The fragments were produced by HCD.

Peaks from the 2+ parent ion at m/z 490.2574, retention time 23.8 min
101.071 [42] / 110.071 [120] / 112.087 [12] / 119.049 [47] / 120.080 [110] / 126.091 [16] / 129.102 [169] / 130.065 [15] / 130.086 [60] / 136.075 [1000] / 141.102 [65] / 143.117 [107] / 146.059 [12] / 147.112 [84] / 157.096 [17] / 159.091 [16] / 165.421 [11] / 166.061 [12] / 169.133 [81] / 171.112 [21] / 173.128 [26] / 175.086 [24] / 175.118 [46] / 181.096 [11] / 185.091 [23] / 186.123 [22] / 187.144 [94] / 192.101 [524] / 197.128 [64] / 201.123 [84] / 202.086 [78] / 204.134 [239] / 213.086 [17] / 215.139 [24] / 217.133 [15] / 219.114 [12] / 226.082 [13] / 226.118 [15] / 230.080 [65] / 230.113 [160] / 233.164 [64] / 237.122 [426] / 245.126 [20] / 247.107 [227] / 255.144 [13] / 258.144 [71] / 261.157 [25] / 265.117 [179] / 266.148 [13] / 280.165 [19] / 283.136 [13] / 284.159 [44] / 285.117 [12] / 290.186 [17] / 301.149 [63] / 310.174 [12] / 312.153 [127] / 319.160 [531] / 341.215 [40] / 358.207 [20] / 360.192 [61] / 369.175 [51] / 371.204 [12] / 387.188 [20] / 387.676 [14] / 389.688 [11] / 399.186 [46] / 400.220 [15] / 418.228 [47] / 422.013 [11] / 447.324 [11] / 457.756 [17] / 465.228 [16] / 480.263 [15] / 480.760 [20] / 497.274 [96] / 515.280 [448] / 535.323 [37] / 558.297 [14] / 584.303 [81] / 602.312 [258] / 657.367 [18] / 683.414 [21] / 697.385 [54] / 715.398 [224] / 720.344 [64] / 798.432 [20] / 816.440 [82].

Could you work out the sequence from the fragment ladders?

The precursor m/z of 490.2574 at charge 2+ translates to a neutral mass of 978.500 Da.

y ions in order from the C-terminus, measured from water plus a proton (19.018):
y1 147.112: +128.094 = K
y2 204.134: +57.022 = G
y3 319.160: +115.026 = D
y4 418.228: +99.068 = V
y5 515.280: +97.052 = P
y6 602.312: +87.032 = S
y7 715.398: +113.086 = L/I
y8 816.440: +101.042 = T
Interval from the last y ion to the full peptide (MH+): 163.07 = Y

In the b series, reading runs from the N-terminus and begins at a proton (1.007):
b2 265.117: +264.110 = a gap, perhaps T + Y
b4 465.228: +200.111 = a gap, perhaps L/I + S, or T + V

With a calculated mass of 978.502 Da, YTLSPVDGK is the matched peptide. Note that the steps do not separate L from I.

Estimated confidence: very strong
Ions assigned:
y1-H2O: 129.102
y1-NH3: 130.086
imm. Y: 136.075
y1: 147.112
internal SP-CO: 157.096
internal PV-CO: 169.133
internal LS-CO: 173.128
internal SP: 185.091
y2-H2O: 186.123
internal TL-CO: 187.144
internal PV: 197.128
internal LS: 201.123
y2: 204.134
internal TL: 215.139
a2: 237.122
b2-H2O: 247.107
y5²⁺: 258.144
b2: 265.117
internal SPV-H2O: 266.148
internal SPV: 284.159
y3-H2O: 301.149
internal PVD: 312.153
y3: 319.160
b3-H2O: 360.192
internal PVDG: 369.175
internal SPVD: 399.186
y4-H2O: 400.220
y4: 418.228
b4: 465.228
y5-H2O: 497.274
y5: 515.280
y6-H2O: 584.303
y6: 602.312
y7-H2O: 697.385
y7: 715.398
y8-H2O: 798.432
y8: 816.440